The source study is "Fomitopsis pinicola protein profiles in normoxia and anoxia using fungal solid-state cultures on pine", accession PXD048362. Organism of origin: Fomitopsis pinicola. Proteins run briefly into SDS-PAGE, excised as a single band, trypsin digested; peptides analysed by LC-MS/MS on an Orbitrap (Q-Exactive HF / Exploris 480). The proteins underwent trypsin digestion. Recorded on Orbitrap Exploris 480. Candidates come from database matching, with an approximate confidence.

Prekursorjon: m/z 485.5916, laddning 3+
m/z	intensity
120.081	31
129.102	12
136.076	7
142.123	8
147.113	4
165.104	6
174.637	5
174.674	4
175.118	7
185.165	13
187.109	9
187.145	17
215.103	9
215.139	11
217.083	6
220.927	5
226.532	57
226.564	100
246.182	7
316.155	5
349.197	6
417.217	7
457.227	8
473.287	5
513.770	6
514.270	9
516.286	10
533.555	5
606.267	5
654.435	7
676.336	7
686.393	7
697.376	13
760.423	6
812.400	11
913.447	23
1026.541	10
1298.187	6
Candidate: LTDVLTDSHAQVR
Estimated probability: 99%
Modifications: none; Error: +0.3 ppm; Intensity explained: 25%; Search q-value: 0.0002; Order not fixed by the main ion series: L1-T2, D3-V4, S8-H9, A10-V12
Peaks accounted for: 175.118 (y1 +R) | 473.287 (y4 +AQV) | 697.376 (y6 +SH) | 349.197 (y6++) | 812.400 (y7 +D) | 913.447 (y8 +T) | 457.227 (y8++) | 1026.541 (y9 +L) | 513.770 (y9++) | 215.139 (b2 +LT) | 187.145 (a2)